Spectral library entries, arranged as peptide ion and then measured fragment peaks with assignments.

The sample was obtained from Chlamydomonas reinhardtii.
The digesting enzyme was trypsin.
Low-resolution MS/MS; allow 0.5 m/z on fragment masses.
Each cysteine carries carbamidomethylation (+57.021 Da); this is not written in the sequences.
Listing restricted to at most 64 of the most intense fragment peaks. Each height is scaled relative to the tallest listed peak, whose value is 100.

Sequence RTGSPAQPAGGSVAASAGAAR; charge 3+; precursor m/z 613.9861
317.26 8 y3+
374.22 37 y4+
385.85 23
433.73 8 b9++
445.31 16 y5+
464.39 16
490.73 16 b11++
491.43 9
499.99 52
516.51 8
525.41 9
526.31 23
526.98 15
532.34 25 y6+
533.31 7 y6+ 13C
534.46 14 b12++
535.48 100
536.45 16
562.84 10
566.02 15
570.21 8 b6+
572.01 31 y14++
575.00 58 b13-H2O++
576.01 9
581.97 7
583.99 58 b13++
585.19 11
591.23 7
592.52 9
595.40 11
596.59 10
597.47 8
598.47 11
599.87 25
600.70 9
601.58 11
602.51 37
603.28 48 y7+
604.41 37
605.53 21
606.30 10
607.09 9
646.10 12
654.85 24 b15++
655.49 16
674.43 47 y8+
675.37 13 y8+ 13C
685.61 7
689.19 7
698.47 53 b16++ or b7+
699.44 13
725.08 30
726.02 9
734.09 51 b17++
734.99 11
762.59 28 b18++
770.40 82
771.41 35
772.47 9
773.44 7
798.13 17 b19++
799.11 7
833.67 11 b20++ or y20-H2O++
841.45 12
Probability correct: 0.99

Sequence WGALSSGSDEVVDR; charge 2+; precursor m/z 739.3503
233.11 8
244.08 17 b2+
290.16 7 y2+
303.11 8
304.11 11
315.12 42 b3+
383.20 9
384.14 7
389.24 13 y3+
399.17 10
400.20 15 a4+
418.19 16
419.29 16
420.19 11
423.18 7
428.22 13 b4+
450.14 8
451.17 18
452.20 11
487.28 10 a5+
488.20 12 y4+
515.33 11 b5+
536.29 9
564.28 9
565.36 8
586.29 10
595.55 18
600.38 9 y5-NH3+
608.99 10
617.39 20 y5+
635.73 8
661.39 7
697.42 8
703.37 15
704.41 16
713.05 9
718.01 10
720.39 19
721.41 94
722.32 46
726.94 10
729.97 38 prec-H2O++
730.72 33
770.18 10
787.49 30
788.27 10
789.23 7
819.39 23 y7+
831.96 12
861.20 8
876.35 55 y8+
877.39 21 y8+ 13C
900.05 38
900.82 11
901.48 7
963.42 74 y9+
964.44 24 y9+ 13C
973.45 10
1050.48 100 y10+
1051.45 48 y10+ 13C
1060.60 20
1163.56 33 y11+
1164.56 17 y11+ 13C
1234.57 8 y12+
Probability correct: 0.99